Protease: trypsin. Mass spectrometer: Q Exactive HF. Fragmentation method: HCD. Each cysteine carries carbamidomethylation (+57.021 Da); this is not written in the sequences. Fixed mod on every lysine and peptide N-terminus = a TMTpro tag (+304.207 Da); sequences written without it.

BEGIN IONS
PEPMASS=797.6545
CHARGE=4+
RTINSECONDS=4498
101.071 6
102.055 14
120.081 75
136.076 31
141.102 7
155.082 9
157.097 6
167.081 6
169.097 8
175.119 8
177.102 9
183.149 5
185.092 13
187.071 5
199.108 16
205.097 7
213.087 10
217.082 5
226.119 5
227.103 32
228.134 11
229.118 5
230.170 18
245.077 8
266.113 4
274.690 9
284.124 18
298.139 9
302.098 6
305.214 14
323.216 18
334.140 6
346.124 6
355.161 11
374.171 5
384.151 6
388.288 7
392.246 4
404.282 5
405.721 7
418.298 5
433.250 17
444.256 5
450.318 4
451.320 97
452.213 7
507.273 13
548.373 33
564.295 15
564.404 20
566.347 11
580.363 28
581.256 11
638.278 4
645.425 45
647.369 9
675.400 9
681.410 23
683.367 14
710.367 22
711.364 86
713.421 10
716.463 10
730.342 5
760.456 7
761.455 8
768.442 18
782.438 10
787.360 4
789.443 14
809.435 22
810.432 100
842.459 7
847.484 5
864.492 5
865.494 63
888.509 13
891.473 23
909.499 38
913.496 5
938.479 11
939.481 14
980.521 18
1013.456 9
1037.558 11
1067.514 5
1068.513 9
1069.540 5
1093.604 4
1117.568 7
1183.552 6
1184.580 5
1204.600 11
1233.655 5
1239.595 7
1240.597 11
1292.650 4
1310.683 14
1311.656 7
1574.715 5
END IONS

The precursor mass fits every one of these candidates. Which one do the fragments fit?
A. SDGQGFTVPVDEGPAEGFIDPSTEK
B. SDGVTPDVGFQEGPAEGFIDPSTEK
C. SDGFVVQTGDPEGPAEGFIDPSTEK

Select C (SDGFVVQTGDPEGPAEGFIDPSTEK). Number of matched b and y ions: 11 for A, 11 for B and 16 for C.

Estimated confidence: very high, 99%
Peak identities: imm(Q) 101.071 | imm(E) 102.055 | imm(F) 120.081 | PA-CO internal 141.102 | GP internal 155.082 | PS-CO internal 157.097 | PS-H2O internal 167.081 | PA internal 169.097 | GF-CO internal 177.102 | PS internal 185.092 | EG internal 187.071 | PE-CO internal 199.108 | GF internal 205.097 | DP internal 213.087 | GPA internal 226.119 | PE internal 227.103 | VQ internal 228.134 | ID internal 229.118 | PEG-H2O internal 266.113 | PEG internal 284.124 | PAE internal 298.139 | tag ion 305.214 | EGF internal 334.140 | EGPA internal 355.161 | b1 392.246 | y5^2 433.250 | y1 451.320 | PEGPA internal 452.213 | b2 507.273 | b3 564.295 | y2 580.363 | PEGPAE internal 581.256 | y3 681.410 | a4 683.367 | b4 711.364 | y4 768.442 | a5 782.438 | b5 810.432 | y5-H2O 847.484 | y5 865.494 | b6 909.499 | y15^2 939.481 | y6 980.521 | b7 1037.558 | y18-NH3^2 1067.514 | y7 1093.604 | b10-H2O 1292.650